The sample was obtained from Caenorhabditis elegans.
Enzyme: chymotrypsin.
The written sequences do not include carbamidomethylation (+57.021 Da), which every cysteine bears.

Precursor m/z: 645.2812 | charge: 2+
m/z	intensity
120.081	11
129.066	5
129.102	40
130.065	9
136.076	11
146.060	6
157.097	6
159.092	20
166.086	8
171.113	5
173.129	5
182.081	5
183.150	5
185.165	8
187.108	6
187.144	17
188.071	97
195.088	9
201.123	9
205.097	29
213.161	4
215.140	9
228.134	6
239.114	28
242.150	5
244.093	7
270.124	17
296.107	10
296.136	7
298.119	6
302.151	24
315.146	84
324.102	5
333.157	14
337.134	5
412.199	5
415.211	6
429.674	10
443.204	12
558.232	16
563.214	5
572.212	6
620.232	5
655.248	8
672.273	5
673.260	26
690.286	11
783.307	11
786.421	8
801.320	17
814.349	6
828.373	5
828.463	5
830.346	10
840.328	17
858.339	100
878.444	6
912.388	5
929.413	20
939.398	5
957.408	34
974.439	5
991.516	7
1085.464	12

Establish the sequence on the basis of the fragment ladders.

The precursor at m/z 645.2812, charge 2+, has a neutral mass of 1288.548 Da.

b series (read from the N-terminus; start 1.007, a proton):
b2 239.114: +238.107 = a gap that may be H + T (this step gives no order)
b3 296.136: +57.022 = G
b4 443.204: +147.068 = F
b5 558.232: +115.028 = D
b6 673.260: +115.028 = D
b7 801.320: +128.060 = Q
b8 858.339: +57.019 = G
b9 957.408: +99.069 = V
b10 1085.464: +128.056 = Q
The gap from the last b ion to the whole peptide (MH+, less water) is 186.08, which corresponds to W

These singly charged ions give only part of the sequence: <gap 238.107>GFDDQGVQW.

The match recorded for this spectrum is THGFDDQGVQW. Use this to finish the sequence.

Gap 238.107 -> TH (238.107)
Total: 1288.547 Da calculated, 1288.548 Da from the precursor.

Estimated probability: 99%
Fragment annotation:
120.08 F immonium
129.10 GV-CO internal
157.10 GV internal
159.09 W immonium
195.09 HG internal
205.10 y1
228.13 VQ internal
239.11 b2
244.09 DQ internal
296.14 b3
315.15 y2-H2O
333.16 y2
337.13 b6++
415.21 a4
429.67 b8++
443.20 b4
558.23 b5
655.25 b6-H2O
673.26 b6
783.31 b7-H2O
801.32 b7
830.35 a8
840.33 b8-H2O
858.34 b8
929.41 a9
939.40 b9-H2O
957.41 b9
1085.46 b10